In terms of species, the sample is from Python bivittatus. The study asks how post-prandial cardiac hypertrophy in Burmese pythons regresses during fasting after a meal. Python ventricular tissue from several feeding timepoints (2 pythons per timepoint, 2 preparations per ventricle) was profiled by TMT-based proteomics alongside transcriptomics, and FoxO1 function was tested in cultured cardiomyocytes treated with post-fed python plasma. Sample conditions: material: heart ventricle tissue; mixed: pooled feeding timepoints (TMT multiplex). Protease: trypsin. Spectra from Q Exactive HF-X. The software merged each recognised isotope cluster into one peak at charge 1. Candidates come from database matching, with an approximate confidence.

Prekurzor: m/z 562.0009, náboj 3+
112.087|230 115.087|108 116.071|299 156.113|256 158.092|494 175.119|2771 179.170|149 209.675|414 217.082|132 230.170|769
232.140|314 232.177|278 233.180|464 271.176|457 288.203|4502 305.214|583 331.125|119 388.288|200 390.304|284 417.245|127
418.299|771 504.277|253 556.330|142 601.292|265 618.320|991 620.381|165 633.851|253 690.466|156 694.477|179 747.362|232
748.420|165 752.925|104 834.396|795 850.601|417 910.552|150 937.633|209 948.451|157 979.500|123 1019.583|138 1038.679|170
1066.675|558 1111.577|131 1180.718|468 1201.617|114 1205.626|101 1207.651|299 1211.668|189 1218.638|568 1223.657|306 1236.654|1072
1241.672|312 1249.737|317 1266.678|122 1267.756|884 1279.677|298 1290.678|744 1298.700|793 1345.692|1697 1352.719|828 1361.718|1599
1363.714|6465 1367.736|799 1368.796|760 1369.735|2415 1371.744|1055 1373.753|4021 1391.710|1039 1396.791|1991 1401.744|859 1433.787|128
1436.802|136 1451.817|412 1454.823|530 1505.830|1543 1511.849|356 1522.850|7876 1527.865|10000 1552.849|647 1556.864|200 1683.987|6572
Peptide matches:
1. [TMTpro]-LK[TMTpro]SENSEIR (99%)
Modifications: a TMTpro tag on the N-terminus and a TMTpro tag on K2
Molecular formula: C60[13C]14H128N16[15N]4O23
Precursor mass error: -0.2 ppm
Matched intensity: 33%
Bond coverage: 8 of 8
Protein's organism: Python bivittatus
Ion assignments: 112.087 -> R-NH3 immonium, 158.092 -> y1-NH3, 175.119 -> y1, 271.176 -> y2-NH3, 288.203 -> y2, 305.214 -> intact tag, 331.125 -> int SEN, 390.304 -> a1, 417.245 -> y3, 418.299 -> b1, 504.277 -> y4, 556.330 -> precursor-NH3^3+, 601.292 -> y5-NH3, 618.320 -> y5, 633.851 -> y8^2+, 747.362 -> y6, 834.396 -> y7, 850.601 -> b2, 937.633 -> b3, 1038.679 -> a4, 1066.675 -> b4, 1180.718 -> b5, 1249.737 -> b6-H2O, 1267.756 -> b6, 1368.796 -> a7, 1396.791 -> b7, 1683.987 -> precursor